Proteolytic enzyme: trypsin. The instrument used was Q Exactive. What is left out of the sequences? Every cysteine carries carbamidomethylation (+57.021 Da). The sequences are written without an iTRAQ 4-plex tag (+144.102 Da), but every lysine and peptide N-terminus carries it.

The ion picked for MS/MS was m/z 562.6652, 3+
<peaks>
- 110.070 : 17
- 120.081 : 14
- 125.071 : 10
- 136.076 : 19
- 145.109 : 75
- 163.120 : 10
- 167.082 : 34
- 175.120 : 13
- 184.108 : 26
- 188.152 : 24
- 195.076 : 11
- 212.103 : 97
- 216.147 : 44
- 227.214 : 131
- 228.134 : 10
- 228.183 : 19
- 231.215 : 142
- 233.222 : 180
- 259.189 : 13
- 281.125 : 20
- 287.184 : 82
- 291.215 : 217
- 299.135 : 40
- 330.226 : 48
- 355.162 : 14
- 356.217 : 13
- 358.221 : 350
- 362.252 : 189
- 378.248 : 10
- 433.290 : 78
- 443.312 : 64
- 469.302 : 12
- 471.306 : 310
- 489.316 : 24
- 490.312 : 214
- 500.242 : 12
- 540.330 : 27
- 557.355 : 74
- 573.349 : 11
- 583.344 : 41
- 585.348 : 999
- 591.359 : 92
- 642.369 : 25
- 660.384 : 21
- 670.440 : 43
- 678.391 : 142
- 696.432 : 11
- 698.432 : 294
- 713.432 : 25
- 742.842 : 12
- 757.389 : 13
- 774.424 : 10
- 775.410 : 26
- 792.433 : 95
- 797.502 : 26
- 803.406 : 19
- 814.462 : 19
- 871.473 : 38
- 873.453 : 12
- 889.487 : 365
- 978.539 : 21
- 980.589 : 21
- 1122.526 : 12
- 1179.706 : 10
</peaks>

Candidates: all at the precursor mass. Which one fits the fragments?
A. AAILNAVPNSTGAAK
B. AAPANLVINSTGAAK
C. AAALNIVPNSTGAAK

The answer is AAALNIVPNSTGAAK, option C. Matching the b and y ions to the spectrum gives 12 for A, 9 for B and 15 for C.

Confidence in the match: 99%
Peaks accounted for:
145.109 whole tag
184.108 PN-CO internal
188.152 a1
212.103 PN internal
216.147 b1
228.134 LN internal
259.189 a2
281.125 PNS-H2O internal
287.184 b2
291.215 y1
299.135 PNS internal
330.226 a3
358.221 b3
362.252 y2
433.290 y3
443.312 a4
471.306 b4
490.312 y4
557.355 a5
573.349 y5-H2O
585.348 b5
591.359 y5
660.384 y6-H2O
670.440 a6
678.391 y6
698.432 b6
774.424 y7-H2O
775.410 y7-NH3
792.433 y7
797.502 b7
871.473 y8-H2O
889.487 y8